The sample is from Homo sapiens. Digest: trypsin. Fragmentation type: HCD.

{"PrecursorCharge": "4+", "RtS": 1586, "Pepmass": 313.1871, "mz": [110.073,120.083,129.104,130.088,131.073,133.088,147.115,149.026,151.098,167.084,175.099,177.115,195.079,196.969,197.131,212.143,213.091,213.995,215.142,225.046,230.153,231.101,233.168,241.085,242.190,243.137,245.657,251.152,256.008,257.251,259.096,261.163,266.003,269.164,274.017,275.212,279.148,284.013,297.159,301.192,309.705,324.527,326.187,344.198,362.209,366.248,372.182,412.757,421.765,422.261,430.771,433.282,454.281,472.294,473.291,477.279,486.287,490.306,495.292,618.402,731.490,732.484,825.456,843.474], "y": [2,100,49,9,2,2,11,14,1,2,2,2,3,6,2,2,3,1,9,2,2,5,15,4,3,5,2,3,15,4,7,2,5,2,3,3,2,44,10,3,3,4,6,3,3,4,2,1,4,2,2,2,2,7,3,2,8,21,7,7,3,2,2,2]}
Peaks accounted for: 147.115 = y1+ +K; 275.212 = y2+ +K; 433.282 = y4+ +GT; 490.306 = y5+ +G; 245.657 = y5++; 618.402 = y6+ +K; 309.705 = y6++; 731.490 = y7+ +L; 366.248 = y7++; 430.771 = y8++ +E; 495.292 = y9++ +E; 261.163 = b2+ +FI; 129.104 = y1-H2O+; 130.088 = y1-NH3+; 472.294 = y5-H2O+; 301.192 = y6-NH3++; 421.765 = y8-H2O++; 422.261 = y8-NH3++; 486.287 = y9-H2O++; 233.168 = a2+; 362.209 = a3+; 212.143 = TK-H2O internal; 215.142 = IE-CO internal; 230.153 = TK internal; 231.101 = EE-CO internal; 241.085 = EE-H2O internal; 242.190 = LK internal; 243.137 = IE internal; 259.096 = EE internal; 344.198 = KGGT internal; 372.182 = IEE internal; 120.083 = Imm-F
Top candidate: FIEELKGGTKK (near certain, 99%)
Modifications: none
Elemental formula: C57H96N14O17
Precursor error: +9.2 ppm
Organism: Homo sapiens
Measured neutral mass: 1248.719 Da